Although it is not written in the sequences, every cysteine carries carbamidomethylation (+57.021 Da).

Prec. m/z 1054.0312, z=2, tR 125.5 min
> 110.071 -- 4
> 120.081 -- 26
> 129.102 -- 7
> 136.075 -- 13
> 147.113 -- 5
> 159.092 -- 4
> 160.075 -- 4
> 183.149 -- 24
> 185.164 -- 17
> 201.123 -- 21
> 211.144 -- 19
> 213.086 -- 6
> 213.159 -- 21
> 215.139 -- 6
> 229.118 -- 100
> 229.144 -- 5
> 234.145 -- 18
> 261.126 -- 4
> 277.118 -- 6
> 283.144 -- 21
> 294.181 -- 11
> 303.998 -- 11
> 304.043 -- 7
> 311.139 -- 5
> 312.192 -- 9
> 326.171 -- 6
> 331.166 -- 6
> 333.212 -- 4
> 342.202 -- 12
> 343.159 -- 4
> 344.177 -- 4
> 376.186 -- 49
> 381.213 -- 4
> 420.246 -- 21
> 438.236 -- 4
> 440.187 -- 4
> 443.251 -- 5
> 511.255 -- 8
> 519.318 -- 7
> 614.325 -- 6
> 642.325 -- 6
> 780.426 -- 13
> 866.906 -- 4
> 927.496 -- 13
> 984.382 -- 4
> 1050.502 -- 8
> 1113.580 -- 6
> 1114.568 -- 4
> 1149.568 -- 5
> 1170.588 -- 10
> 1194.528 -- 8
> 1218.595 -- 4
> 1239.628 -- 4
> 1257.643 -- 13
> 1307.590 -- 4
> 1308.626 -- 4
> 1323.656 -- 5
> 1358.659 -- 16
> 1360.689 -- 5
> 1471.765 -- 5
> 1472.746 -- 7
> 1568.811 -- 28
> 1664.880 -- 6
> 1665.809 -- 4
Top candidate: VEFYPLTSGWFNFVSVSK
Conf.: 99%
Chemical formula: C103H143N21O27 | Error: +0.8 ppm | Share of listed intensity explained: 70% | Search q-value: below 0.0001 | Source protein: Uncharacterized protein (HCBAA847_2127, A0AAI8QI24) | Measured neutral mass: 2106.048 Da | Order taken from the database: V1-E2, N12-F13
Labelled peaks:
> 110.071 -- 4 = unassigned
> 120.081 -- 26 = F immonium
> 129.102 -- 7 = y1-18
> 136.075 -- 13 = Y immonium
> 147.113 -- 5 = y1
> 159.092 -- 4 = W immonium
> 160.075 -- 4 = unassigned
> 183.149 -- 24 = internal PL-28
> 185.164 -- 17 = unassigned
> 201.123 -- 21 = a2
> 211.144 -- 19 = internal PL
> 213.086 -- 6 = unassigned
> 213.159 -- 21 = unassigned
> 215.139 -- 6 = internal LT
> 229.118 -- 100 = b2
> 229.144 -- 5 = unassigned
> 234.145 -- 18 = y2
> 261.126 -- 4 = internal YP
> 277.118 -- 6 = internal EF
> 283.144 -- 21 = internal FY-28
> 294.181 -- 11 = internal PLT-18
> 303.998 -- 11 = unassigned
> 304.043 -- 7 = unassigned
> 311.139 -- 5 = internal FY
> 312.192 -- 9 = internal PLT
> 326.171 -- 6 = unassigned
> 331.166 -- 6 = unassigned
> 333.212 -- 4 = y3
> 342.202 -- 12 = unassigned
> 343.159 -- 4 = unassigned
> 344.177 -- 4 = unassigned
> 376.186 -- 49 = b3
> 381.213 -- 4 = unassigned
> 420.246 -- 21 = y4
> 438.236 -- 4 = unassigned
> 440.187 -- 4 = unassigned
> 443.251 -- 5 = unassigned
> 511.255 -- 8 = unassigned
> 519.318 -- 7 = y5
> 614.325 -- 6 = unassigned
> 642.325 -- 6 = internal PLTSGW
> 780.426 -- 13 = y7
> 866.906 -- 4 = unassigned
> 927.496 -- 13 = y8
> 984.382 -- 4 = unassigned
> 1050.502 -- 8 = unassigned
> 1113.580 -- 6 = y9
> 1114.568 -- 4 = unassigned
> 1149.568 -- 5 = unassigned
> 1170.588 -- 10 = y10
> 1194.528 -- 8 = unassigned
> 1218.595 -- 4 = unassigned
> 1239.628 -- 4 = y11-18
> 1257.643 -- 13 = y11
> 1307.590 -- 4 = unassigned
> 1308.626 -- 4 = unassigned
> 1323.656 -- 5 = unassigned
> 1358.659 -- 16 = y12
> 1360.689 -- 5 = unassigned
> 1471.765 -- 5 = y13
> 1472.746 -- 7 = unassigned
> 1568.811 -- 28 = y14
> 1664.880 -- 6 = unassigned
> 1665.809 -- 4 = unassigned

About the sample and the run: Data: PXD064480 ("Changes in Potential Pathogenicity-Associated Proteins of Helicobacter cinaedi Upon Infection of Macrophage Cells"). The specimen is from Helicobacter cinaedi CCUG 18818 = ATCC BAA-847. Recorded for this sample: strain: ATCC BAA-847. Digestion enzyme: trypsin. The mass spectrometer was Q Exactive HF.